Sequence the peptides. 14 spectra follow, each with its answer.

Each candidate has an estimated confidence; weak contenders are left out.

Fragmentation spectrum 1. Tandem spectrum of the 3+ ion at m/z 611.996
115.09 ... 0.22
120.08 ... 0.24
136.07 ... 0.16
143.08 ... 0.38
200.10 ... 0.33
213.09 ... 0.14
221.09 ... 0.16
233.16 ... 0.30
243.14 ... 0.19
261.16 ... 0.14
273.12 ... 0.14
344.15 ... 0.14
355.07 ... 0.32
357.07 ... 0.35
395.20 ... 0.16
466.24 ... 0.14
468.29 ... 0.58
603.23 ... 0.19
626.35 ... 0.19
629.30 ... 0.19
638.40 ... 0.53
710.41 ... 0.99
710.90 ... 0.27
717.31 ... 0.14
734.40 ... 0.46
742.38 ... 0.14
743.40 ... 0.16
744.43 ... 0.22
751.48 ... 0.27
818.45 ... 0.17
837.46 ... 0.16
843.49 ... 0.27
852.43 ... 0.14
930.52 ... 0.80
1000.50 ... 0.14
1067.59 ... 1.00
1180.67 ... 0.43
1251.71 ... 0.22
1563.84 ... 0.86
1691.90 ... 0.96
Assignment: AAGAGSPAALHSVVEELVR (high)
Modified residues: none; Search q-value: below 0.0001; Order taken from the database: G5-S6, P7-A8, V14-R19
Explained peaks: 115.09 is a2 | 143.08 is b2 | 200.10 is b3 | 273.12 is int(GAGS) | 626.35 is y11^2+ | 710.41 is y13^2+ | 744.43 is y6 | 837.46 is y17-18^2+ | 843.49 is y7 | 930.52 is y8 | 1067.59 is y9 | 1180.67 is y10 | 1251.71 is y11 | 1563.84 is y15 | 1691.90 is y17

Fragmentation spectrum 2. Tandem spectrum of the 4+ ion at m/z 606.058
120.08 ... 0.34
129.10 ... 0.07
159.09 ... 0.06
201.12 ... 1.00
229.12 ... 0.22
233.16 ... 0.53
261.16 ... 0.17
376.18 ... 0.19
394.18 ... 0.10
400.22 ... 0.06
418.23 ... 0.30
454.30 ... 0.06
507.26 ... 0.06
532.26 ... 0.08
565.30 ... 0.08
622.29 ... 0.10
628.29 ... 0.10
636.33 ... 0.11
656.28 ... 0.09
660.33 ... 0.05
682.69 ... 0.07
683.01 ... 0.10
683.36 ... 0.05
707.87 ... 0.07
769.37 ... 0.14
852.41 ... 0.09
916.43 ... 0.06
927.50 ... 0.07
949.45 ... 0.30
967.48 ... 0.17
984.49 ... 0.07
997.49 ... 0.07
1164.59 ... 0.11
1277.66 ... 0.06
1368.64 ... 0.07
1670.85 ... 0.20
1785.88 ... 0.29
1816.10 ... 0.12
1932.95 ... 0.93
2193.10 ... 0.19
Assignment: DIFIFDGAQHISKPSEAFPSSK (high)
Modified residues: none; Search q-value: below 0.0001; Order taken from the database: D1-I2, G7-Q9, S12-K13, S15-E16, P19-K22
Explained peaks: 120.08 is imm F | 129.10 is y1-18 | 201.12 is a2 | 229.12 is b2 | 233.16 is int(IF-28) | 261.16 is int(IF) | 376.18 is b3 | 394.18 is int(GAQH) | 400.22 is y4-18 | 418.23 is y4 | 565.30 is y5 | 636.33 is b5 | 682.69 is y19^3+ | 707.87 is y13^2+ | 852.41 is y8 | 949.45 is y9 | 1164.59 is y11 | 1277.66 is y12 | 1670.85 is y16 | 1785.88 is b16 | 1932.95 is y18 | 2193.10 is y20

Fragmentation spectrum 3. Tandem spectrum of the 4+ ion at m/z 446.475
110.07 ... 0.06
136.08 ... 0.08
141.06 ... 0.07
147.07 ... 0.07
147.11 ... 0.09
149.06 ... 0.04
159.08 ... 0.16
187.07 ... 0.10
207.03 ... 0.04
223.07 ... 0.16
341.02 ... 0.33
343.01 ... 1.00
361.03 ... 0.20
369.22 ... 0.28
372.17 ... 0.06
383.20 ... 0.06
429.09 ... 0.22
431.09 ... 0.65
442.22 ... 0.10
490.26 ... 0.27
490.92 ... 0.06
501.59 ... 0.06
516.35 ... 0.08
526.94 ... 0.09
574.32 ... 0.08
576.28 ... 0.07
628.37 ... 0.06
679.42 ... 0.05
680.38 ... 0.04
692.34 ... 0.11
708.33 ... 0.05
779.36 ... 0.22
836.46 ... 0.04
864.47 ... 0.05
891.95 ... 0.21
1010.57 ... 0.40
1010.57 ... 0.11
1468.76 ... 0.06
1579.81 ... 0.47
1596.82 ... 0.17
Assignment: DAQSSFHPERPISPSK (fairly high)
Modified residues: none; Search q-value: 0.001; Order taken from the database: D1-A2, S4-F6, P8-R10, P11-S15
Explained peaks: 147.11 is y1 | 159.08 is a2 | 187.07 is b2 | 372.17 is int(SFH) | 442.22 is precursor-17^4+ | 490.26 is y13^3+ | 574.32 is y10^2+ | 628.37 is y6 | 680.38 is int(PERPIS) | 891.95 is precursor^2+ | 1010.57 is y9 | 1468.76 is y13 | 1579.81 is y14-17 | 1596.82 is y14

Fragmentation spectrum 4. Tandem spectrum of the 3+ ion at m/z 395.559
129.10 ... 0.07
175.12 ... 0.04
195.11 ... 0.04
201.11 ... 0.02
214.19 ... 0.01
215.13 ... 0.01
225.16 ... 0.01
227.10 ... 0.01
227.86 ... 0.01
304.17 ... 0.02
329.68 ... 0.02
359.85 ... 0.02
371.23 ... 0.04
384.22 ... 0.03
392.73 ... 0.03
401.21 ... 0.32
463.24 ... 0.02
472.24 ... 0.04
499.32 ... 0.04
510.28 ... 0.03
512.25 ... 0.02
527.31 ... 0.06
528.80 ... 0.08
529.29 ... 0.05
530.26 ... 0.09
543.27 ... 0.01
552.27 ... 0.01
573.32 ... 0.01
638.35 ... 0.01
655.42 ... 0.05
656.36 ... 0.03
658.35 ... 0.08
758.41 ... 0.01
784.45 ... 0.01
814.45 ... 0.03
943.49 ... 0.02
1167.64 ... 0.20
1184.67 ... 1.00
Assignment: KLEGVKEPER (high)
Modified residues: none; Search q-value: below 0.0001; From protein: Calcium-binding tyrosine phosphorylation-regulated protein (CABYR, A0A5G2R5J1); Residues: 80-89; Order taken from the database: G4-V5
Explained peaks: 175.12 is y1 | 201.11 is y3^2+ | 225.16 is b2-17 | 227.10 is int(EP) | 304.17 is y2 | 329.68 is y5^2+ | 371.23 is b3 | 384.22 is b7-17^2+ | 392.73 is b7^2+ | 401.21 is y3 | 463.24 is y8-18^2+ | 472.24 is y8^2+ | 510.28 is b5-17 | 512.25 is y4-18 | 527.31 is b5 | 528.80 is y9^2+ | 530.26 is y4 | 655.42 is b6 | 658.35 is y5 | 784.45 is b7 | 814.45 is y7 | 943.49 is y8 | 1184.67 is precursor

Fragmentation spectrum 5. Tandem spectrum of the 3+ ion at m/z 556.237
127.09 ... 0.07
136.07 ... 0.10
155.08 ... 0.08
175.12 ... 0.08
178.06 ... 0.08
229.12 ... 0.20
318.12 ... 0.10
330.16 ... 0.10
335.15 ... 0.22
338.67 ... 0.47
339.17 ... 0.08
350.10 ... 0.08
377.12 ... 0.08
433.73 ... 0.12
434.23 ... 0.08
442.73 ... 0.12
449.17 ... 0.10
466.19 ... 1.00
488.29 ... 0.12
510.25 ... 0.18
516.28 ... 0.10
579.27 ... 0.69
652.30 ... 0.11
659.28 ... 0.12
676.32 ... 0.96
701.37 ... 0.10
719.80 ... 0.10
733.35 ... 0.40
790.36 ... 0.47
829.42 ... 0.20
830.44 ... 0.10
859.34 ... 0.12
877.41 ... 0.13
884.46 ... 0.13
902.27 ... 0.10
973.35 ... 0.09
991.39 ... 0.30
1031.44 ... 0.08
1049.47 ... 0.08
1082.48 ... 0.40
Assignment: IDTC[Carbamidomethyl]QGDSGGPLMC[Carbamidomethyl]R (high)
Modified residues: carbamidomethylation on C4 and carbamidomethylation on C14; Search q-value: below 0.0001; Order taken from the database: I1-D2, C4-Q5, G6-D7
Explained peaks: 175.12 is y1 | 229.12 is b2 | 318.12 is y2-17 | 330.16 is b3 | 335.15 is y2 | 338.67 is y5^2+ | 377.12 is int(DTC[Carbamidomethyl]) | 449.17 is y3-17 | 466.19 is y3 | 579.27 is y4 | 676.32 is y5 | 719.80 is y13^2+ | 733.35 is y6 | 790.36 is y7 | 859.34 is b8-18 | 877.41 is y8 | 973.35 is b10-18 | 991.39 is b10 | 1031.44 is y10-18 | 1049.47 is y10

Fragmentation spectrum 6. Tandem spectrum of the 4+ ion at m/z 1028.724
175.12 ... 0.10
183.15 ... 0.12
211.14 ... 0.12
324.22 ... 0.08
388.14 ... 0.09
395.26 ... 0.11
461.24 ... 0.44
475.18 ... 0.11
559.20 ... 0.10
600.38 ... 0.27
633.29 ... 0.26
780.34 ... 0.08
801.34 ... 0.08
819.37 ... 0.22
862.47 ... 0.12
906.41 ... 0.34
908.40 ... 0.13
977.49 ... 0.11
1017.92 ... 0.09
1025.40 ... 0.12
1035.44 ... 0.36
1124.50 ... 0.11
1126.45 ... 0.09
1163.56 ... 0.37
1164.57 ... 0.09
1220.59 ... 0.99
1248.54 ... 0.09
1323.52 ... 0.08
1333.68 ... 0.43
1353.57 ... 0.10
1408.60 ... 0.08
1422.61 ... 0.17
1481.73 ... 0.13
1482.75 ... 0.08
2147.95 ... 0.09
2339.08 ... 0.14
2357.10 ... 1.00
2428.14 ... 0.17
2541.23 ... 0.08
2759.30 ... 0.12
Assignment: VTQGPC[Carbamidomethyl]HGASETQSMLAPLLASAGHTTC[Carbamidomethyl]NVESWGDSGAAR (fairly high)
Modified residues: carbamidomethylation on C6 and carbamidomethylation on C28; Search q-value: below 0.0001; Order taken from the database: V1-H7, G8-A9, S10-E11, T12-Q13, S14-M15, P18-T27, N29-V30, G34-D35, S36-A39
Explained peaks: 175.12 is y1 | 183.15 is int(PL-28) | 211.14 is int(PL) | 395.26 is int(LAPL) | 461.24 is y5 | 633.29 is y7 | 780.34 is b7 | 819.37 is y8 | 906.41 is y9 | 908.40 is b9 | 1035.44 is y10 | 1124.50 is b11 | 1248.54 is y12 | 1353.57 is b13 | 1408.60 is y13 | 1422.61 is b14-18 | 2339.08 is y23-18 | 2357.10 is y23 | 2428.14 is y24 | 2541.23 is y25 | 2759.30 is y27

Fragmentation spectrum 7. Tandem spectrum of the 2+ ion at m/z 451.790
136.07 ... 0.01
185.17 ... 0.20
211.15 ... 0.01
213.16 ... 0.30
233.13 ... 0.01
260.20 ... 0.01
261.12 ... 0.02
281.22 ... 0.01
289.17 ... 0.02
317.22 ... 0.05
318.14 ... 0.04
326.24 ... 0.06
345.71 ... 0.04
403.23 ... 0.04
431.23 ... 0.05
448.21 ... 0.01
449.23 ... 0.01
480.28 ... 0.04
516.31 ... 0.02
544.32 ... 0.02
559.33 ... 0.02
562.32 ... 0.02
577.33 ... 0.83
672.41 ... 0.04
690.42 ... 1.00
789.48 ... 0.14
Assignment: LVIPYGLK (high)
Modified residues: none; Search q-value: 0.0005; From protein: Calcium-binding tyrosine phosphorylation-regulated protein (CABYR, A0A5G2R5J1); Residues: 8-15; Order taken from the database: L7-K8
Explained peaks: 136.07 is imm Y | 185.17 is a2 | 213.16 is b2 | 233.13 is int(PY-28) | 260.20 is y2 | 261.12 is int(PY) | 289.17 is y5^2+ | 317.22 is y3 | 318.14 is int(PYG) | 326.24 is b3 | 345.71 is y6^2+ | 431.23 is int(IPYG) | 480.28 is y4 | 577.33 is y5 | 690.42 is y6 | 789.48 is y7

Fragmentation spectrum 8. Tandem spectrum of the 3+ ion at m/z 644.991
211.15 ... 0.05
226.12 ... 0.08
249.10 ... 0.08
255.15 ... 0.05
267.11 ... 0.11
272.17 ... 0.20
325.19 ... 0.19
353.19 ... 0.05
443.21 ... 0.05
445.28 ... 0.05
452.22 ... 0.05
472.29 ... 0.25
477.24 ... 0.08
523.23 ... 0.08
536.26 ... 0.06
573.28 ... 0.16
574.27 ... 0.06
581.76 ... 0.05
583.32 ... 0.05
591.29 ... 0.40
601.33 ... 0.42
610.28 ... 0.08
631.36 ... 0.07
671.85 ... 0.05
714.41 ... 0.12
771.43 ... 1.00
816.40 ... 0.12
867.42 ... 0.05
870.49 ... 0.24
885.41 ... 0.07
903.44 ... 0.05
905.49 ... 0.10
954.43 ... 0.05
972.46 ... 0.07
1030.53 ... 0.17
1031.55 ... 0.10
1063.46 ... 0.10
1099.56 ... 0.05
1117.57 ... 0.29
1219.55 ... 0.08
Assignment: EHPLNPQSC[Carbamidomethyl]VGLESIPR (high)
Modified residues: carbamidomethylation on C9; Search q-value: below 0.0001; Order taken from the database: E1-H2, P3-L4, P6-Q7, S14-I15, P16-R17
Explained peaks: 211.15 is int(PL) | 226.12 is int(PQ) | 249.10 is b2-18 | 255.15 is y2-17 | 267.11 is b2 | 272.17 is y2 | 325.19 is int(PLN) | 443.21 is b8-18^2+ | 452.22 is b8^2+ | 472.29 is y4 | 477.24 is b4 | 523.23 is b9-18^2+ | 573.28 is b5-18 | 574.27 is b5-17 | 583.32 is y5-18 | 591.29 is b5 | 601.33 is y5 | 610.28 is b11^2+ | 671.85 is y12^2+ | 714.41 is y6 | 771.43 is y7 | 816.40 is b7 | 870.49 is y8 | 885.41 is b8-18 | 903.44 is b8 | 1030.53 is y9 | 1063.46 is b9 | 1099.56 is y10-18 | 1117.57 is y10 | 1219.55 is b11

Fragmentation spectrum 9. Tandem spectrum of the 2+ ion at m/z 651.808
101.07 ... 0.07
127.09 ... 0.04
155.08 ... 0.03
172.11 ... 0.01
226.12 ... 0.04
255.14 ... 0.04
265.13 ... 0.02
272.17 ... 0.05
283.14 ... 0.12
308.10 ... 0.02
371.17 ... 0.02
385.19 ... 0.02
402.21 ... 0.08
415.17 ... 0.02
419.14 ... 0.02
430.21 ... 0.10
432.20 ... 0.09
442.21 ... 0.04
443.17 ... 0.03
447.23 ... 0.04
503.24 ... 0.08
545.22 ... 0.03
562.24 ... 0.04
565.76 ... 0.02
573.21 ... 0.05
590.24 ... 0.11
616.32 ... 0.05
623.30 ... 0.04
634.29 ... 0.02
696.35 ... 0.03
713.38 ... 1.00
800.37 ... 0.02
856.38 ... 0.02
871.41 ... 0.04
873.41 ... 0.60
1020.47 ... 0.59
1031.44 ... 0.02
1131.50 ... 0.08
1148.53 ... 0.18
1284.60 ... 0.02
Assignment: GPQFC[Carbamidomethyl]PLAC[Carbamidomethyl]PR (high)
Modified residues: carbamidomethylation on C5 and carbamidomethylation on C9; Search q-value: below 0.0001; Order taken from the database: P10-R11
Explained peaks: 101.07 is imm Q | 127.09 is a2 | 155.08 is b2 | 226.12 is int(PQ) | 255.14 is a3 | 265.13 is b3-18 | 272.17 is y2 | 283.14 is b3 | 308.10 is int(FC[Carbamidomethyl]) | 371.17 is int(C[Carbamidomethyl]PL) | 402.21 is a4 | 415.17 is y3-17 | 430.21 is b4 | 432.20 is y3 | 442.21 is int(C[Carbamidomethyl]PLA) | 503.24 is y4 | 562.24 is a5 | 573.21 is b5-17 | 590.24 is b5 | 616.32 is y5 | 623.30 is y10^2+ | 696.35 is y6-17 | 713.38 is y6 | 800.37 is b7 | 856.38 is y7-17 | 871.41 is b8 | 873.41 is y7 | 1020.47 is y8 | 1031.44 is b9 | 1131.50 is y9-17 | 1148.53 is y9

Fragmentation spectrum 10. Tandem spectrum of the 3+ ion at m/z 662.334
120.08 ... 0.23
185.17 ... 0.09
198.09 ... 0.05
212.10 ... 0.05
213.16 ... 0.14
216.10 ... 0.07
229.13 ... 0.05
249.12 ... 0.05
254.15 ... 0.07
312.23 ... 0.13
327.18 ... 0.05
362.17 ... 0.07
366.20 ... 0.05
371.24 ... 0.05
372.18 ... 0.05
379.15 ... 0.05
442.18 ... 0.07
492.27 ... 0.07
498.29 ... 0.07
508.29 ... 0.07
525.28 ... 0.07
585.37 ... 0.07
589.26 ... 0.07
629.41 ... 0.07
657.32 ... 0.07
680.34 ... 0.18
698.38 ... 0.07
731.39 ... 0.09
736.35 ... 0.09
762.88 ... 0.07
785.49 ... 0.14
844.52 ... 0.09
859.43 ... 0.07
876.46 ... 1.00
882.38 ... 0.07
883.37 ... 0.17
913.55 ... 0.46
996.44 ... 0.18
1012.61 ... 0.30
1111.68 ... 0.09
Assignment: LAM[Oxidation]QEFM[Oxidation]ILPVGAETFR (fairly high)
Modified residues: oxidation on M3 and oxidation on M7; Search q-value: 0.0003; From protein: phosphopyruvate hydratase (ENO1, A0A0B8RSY9); Residues: 163-179; Order taken from the database: L1-E5, P10-V11, G12-R17
Explained peaks: 120.08 is imm F | 589.26 is b5 | 680.34 is y6 | 736.35 is b6 | 859.43 is y8-17 | 876.46 is y8 | 883.37 is b7 | 996.44 is b8

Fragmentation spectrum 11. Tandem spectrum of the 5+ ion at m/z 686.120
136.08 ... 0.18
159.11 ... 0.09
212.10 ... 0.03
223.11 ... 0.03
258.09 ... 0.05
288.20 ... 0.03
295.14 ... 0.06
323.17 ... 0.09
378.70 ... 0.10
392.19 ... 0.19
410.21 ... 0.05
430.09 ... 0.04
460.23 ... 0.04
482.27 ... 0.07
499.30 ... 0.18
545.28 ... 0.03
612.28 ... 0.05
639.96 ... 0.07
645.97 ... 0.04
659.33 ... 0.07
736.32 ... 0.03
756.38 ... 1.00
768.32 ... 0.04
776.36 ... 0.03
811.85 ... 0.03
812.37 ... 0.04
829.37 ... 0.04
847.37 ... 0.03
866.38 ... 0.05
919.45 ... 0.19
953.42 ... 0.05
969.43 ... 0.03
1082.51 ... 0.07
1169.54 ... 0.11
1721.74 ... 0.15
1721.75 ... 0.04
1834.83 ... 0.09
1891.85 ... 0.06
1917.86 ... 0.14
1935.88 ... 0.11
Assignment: SVSPC[Carbamidomethyl]EHRPGM[Oxidation]HC[Carbamidomethyl]AVLTPPQSYYPC[Carbamidomethyl]PNLR (fairly high)
Modified residues: carbamidomethylation on C5, oxidation on M11, carbamidomethylation on C13 and carbamidomethylation on C25; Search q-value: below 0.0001; From protein: Spermatid-specific manchette-related protein 1 (A0A8D0X8E1); Residues: 102-130; Order taken from the database: S1-R8, P9-A14, P18-Q20, P26-N27, L28-R29
Explained peaks: 136.08 is imm Y | 159.11 is a2 | 212.10 is int(PN) | 288.20 is y2 | 323.17 is int(PPQ) | 378.70 is y6^2+ | 460.23 is y7^2+ | 482.27 is y4-17 | 499.30 is y4 | 612.28 is b16^3+ | 659.33 is y5 | 756.38 is y6 | 811.85 is b14^2+ | 919.45 is y7 | 953.42 is b8 | 1082.51 is y8 | 1169.54 is y9 | 1721.74 is b15 | 1834.83 is b16 | 1917.86 is b17-18 | 1935.88 is b17

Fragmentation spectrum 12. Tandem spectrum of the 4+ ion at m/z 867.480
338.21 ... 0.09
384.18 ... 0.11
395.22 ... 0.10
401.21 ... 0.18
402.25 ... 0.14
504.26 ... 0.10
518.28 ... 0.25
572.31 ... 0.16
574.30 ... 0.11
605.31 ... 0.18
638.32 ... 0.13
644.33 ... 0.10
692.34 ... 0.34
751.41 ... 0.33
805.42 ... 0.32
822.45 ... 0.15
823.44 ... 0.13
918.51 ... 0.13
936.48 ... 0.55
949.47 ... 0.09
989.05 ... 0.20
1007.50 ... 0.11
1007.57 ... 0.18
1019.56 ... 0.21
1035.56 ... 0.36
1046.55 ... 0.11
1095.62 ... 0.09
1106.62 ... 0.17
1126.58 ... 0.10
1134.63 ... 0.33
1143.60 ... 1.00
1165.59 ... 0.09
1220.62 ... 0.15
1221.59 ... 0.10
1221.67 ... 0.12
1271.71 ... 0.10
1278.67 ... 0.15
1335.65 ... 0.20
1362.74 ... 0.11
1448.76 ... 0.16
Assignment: KAYASTSIGGATGLIVSAYSIALKPPASFLEGVAR (fairly high)
Modified residues: none; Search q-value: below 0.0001; From protein: NADH dehydrogenase [ubiquinone] 1 alpha subcomplex subunit 11 (NDUFA11, A0A8D1UWC0); Residues: 21-55; Order taken from the database: K1-Y3, A4-I8, T12-G13, I15-V16, S17-L23, P26-E31, G32-R35
Explained peaks: 402.25 is y4 | 504.26 is b11^2+ | 572.31 is y11^2+ | 574.30 is b13-18^2+ | 692.34 is b7-17 | 805.42 is b8-17 | 822.45 is b8 | 936.48 is b10 | 989.05 is y19^2+ | 1007.50 is b11 | 1035.56 is y32^3+ | 1046.55 is y10 | 1126.58 is y11-17 | 1143.60 is y11 | 1165.59 is b13 | 1271.71 is y12 | 1278.67 is b14

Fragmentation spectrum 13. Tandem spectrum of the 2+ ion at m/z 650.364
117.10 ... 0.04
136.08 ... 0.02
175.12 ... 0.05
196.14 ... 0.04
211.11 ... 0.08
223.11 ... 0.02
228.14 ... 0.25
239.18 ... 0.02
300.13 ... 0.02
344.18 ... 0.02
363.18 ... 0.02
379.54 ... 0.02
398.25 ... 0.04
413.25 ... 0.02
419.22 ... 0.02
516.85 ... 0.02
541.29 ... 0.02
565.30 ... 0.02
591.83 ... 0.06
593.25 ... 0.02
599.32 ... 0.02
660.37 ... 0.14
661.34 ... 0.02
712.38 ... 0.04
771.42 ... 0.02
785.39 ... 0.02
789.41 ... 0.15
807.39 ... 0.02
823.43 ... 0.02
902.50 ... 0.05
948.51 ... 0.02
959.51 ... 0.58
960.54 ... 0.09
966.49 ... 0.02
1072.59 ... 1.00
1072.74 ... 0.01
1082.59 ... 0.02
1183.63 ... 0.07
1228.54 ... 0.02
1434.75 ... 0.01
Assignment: VQIGLEWLWR (high)
Modified residues: none; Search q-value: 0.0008; From protein: Choline dehydrogenase (CHDH, A0A0B8RT34); Residues: 362-371; Order taken from the database: V1-Q2, W7-W9
Explained peaks: 175.12 is y1 | 211.11 is b2-17 | 228.14 is b2 | 344.18 is y2-17 | 398.25 is b4 | 591.83 is y9-18^2+ | 660.37 is y4 | 789.41 is y5 | 902.50 is y6 | 959.51 is y7 | 1072.59 is y8 | 1183.63 is y9-17

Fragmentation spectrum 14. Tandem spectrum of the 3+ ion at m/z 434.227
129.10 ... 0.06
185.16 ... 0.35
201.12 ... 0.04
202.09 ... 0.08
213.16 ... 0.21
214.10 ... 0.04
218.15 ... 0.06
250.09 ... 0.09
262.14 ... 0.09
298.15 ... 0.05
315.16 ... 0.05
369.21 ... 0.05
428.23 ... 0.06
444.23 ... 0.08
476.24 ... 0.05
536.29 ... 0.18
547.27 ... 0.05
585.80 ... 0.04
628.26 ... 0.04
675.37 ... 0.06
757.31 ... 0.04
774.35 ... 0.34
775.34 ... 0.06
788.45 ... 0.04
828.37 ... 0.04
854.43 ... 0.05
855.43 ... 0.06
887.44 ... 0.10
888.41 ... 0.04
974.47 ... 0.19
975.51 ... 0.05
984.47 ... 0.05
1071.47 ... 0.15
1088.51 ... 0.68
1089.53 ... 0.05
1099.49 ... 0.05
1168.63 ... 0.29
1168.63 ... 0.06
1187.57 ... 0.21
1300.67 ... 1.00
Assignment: IVNSINNHFDK (high)
Modified residues: none; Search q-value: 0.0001; Order taken from the database: N6-F9, D10-K11
Explained peaks: 185.16 is a2 | 213.16 is b2 | 262.14 is y2 | 444.23 is y7^2+ | 774.35 is y6 | 887.44 is y7 | 974.47 is y8 | 1071.47 is y9-17 | 1088.51 is y9 | 1187.57 is y10 | 1300.67 is precursor

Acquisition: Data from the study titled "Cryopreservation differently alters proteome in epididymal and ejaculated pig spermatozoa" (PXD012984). The material is from Sus scrofa domesticus. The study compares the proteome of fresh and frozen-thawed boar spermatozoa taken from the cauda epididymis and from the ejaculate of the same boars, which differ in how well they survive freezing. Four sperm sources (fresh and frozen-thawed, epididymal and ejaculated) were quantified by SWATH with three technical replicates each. The sample: material: spermatozoa. The proteins underwent trypsin digestion. Data were collected on TripleTOF 5600.